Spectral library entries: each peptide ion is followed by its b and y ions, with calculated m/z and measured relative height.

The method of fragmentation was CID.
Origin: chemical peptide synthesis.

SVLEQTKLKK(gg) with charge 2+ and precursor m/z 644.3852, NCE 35
187.108 | 3 b2
261.156 | 37 y1
300.192 | 7 b3
366.242 | 1 y5++
389.251 | 26 y2
429.234 | 8 b4
430.272 | 6 y6++
494.793 | 15 y7++
502.335 | 27 y3
514.311 | 1 b9++
551.335 | 100 y8++
557.293 | 3 b5
600.869 | 5 y9++
630.430 | 20 y4
658.341 | 5 b6
731.477 | 31 y5
786.436 | 6 b7
859.536 | 21 y6
899.520 | 28 b8
988.579 | 22 y7
1027.615 | 32 b9
1101.663 | 11 y8

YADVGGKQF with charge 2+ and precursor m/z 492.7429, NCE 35
166.086 | 57 y1
235.108 | 25 b2
240.134 | 3 y4++
294.145 | 11 y2
318.179 | 5 y6++
346.174 | 28 b7++
350.135 | 30 b3
410.203 | 100 b8++
411.211 | 42 y8++
422.240 | 11 y3
449.203 | 43 b4
479.261 | 20 y4
506.225 | 7 b5
536.283 | 84 y5
563.246 | 7 b6
635.351 | 18 y6
691.341 | 13 b7
750.378 | 48 y7
819.400 | 42 b8
821.415 | 5 y8

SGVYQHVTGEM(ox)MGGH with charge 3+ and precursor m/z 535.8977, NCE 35
156.077 | 1 y1
244.129 | 10 b3
270.120 | 3 y3
274.601 | 2 y5++
336.659 | 1 b6++
367.633 | 2 y7++
386.193 | 5 b7++
401.160 | 6 y4
407.193 | 2 b4
418.157 | 5 y8++
436.717 | 7 b8++
465.227 | 2 b9++
467.691 | 5 y9++
548.196 | 8 y5
600.250 | 9 y11++
603.266 | 7 b11++
668.787 | 2 b12++
672.310 | 10 b6
677.238 | 2 y6
681.782 | 100 y12++
725.808 | 3 b14++
731.316 | 40 y13++
734.260 | 15 y7
759.827 | 11 y14++
771.378 | 3 b7
835.307 | 10 y8
872.426 | 3 b8
934.376 | 2 y9
1071.435 | 1 y10

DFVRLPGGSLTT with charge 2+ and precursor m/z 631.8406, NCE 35
221.113 | 4 y2
263.103 | 3 b2
362.171 | 2 b3
478.251 | 2 y5
500.793 | 3 y10++
518.272 | 24 b4
521.788 | 9 b10++
535.272 | 2 y6
572.311 | 100 b11++
574.327 | 2 y11++
728.409 | 2 b6
745.409 | 9 y8
785.430 | 3 b7
842.452 | 4 b8
901.510 | 8 y9
929.484 | 6 b9
1000.579 | 3 y10
1042.568 | 19 b10
1143.616 | 1 b11

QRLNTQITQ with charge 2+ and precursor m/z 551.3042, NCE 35
248.124 | 72 y2
285.167 | 8 b2
361.208 | 18 y3
398.251 | 5 b3
427.746 | 5 b7++
478.270 | 21 b8++
489.267 | 10 y4
512.294 | 13 b4
590.314 | 8 y5
613.342 | 10 b5
704.357 | 3 y6
741.400 | 28 b6
817.441 | 8 y7
854.484 | 100 b7
955.532 | 59 b8

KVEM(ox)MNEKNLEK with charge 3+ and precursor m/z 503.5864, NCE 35
147.113 | 8 y1
195.123 | 3 y3++
228.171 | 12 b2
252.628 | 1 b4++
276.155 | 23 y2
316.192 | 4 y5++
318.148 | 4 b5++
357.213 | 28 b3
375.170 | 3 b6++
380.714 | 2 y6++
389.239 | 26 y3
437.735 | 12 y7++
439.691 | 4 b7++
503.282 | 4 y4
560.760 | 11 b9++
576.773 | 34 y9++
617.302 | 27 b10++
631.377 | 10 y5
635.289 | 23 b5
641.294 | 33 y10++
681.823 | 37 b11++
690.828 | 100 y11++
749.332 | 2 b6
760.420 | 1 y6
874.463 | 12 y7
878.375 | 2 b7
1005.503 | 1 y8
1006.470 | 5 b8
1120.513 | 1 b9

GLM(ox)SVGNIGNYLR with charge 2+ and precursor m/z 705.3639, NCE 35
288.203 | 4 y2
318.148 | 3 b3
405.180 | 2 b4
451.266 | 8 y3
504.249 | 14 b5
561.270 | 3 b6
565.309 | 8 y4
620.311 | 21 y11++
622.331 | 49 y5
675.313 | 3 b7
676.853 | 1 y12++
735.415 | 10 y6
788.397 | 17 b8
845.419 | 3 b9
849.458 | 12 y7
906.479 | 100 y8
959.461 | 4 b10
1005.548 | 6 y9
1092.580 | 14 y10
1122.525 | 4 b11
1235.609 | 5 b12